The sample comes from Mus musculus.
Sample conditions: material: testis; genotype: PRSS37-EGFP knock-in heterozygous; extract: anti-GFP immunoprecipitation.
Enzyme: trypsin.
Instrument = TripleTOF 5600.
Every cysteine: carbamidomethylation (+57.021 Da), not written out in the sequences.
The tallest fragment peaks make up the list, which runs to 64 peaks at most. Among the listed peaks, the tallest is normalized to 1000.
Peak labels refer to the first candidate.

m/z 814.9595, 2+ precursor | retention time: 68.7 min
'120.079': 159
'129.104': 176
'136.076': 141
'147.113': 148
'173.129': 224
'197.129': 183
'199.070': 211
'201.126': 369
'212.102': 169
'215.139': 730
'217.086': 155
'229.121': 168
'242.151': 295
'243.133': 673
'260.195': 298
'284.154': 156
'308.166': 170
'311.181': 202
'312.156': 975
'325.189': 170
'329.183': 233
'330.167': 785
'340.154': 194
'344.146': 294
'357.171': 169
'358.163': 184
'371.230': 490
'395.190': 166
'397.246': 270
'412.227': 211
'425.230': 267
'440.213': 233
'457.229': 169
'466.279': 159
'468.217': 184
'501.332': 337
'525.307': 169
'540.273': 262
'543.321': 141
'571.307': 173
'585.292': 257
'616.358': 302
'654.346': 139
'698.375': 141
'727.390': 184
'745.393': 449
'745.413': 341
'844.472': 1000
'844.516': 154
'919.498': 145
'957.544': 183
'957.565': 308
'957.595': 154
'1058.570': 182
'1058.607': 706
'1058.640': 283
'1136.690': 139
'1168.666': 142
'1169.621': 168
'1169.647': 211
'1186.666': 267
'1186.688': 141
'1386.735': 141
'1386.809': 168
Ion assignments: {"y1": 147.113, "y2": 260.195, "y4": 501.332, "y5": 616.358, "y6": 745.413, "y7": 844.472, "y8": 957.565, "y9": 1058.607, "y10": 1186.666, "y12": 1386.809, "b2": 243.133, "b3": 330.167, "b5": 571.307, "y3-NH3": 371.230, "y6-H2O": 727.390, "y10-H2O": 1168.666, "y10-NH3": 1169.647, "b3-H2O": 312.156, "b6-H2O": 654.346, "a2": 215.139, "internal-LQ": 242.151, "internal-SLQ": 329.183, "internal-VED": 344.146, "internal-EDL": 358.163, "internal-LVED": 457.229}
Hits:
1. LESLQTLVEDLQLK [0.99]
Chemical formula: C72H125N17O25 | Error: +0.7 ppm | Share of listed intensity explained: 56% | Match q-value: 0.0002 | Protein match: Coiled-coil domain-containing protein 158 (Ccdc158, Q8CDI6) | Protein positions: 1069-1082 | Protein's organism: Mus musculus | Observed mass: 1627.904 Da | Order not fixed by the main ion series: L1-E2, L11-Q12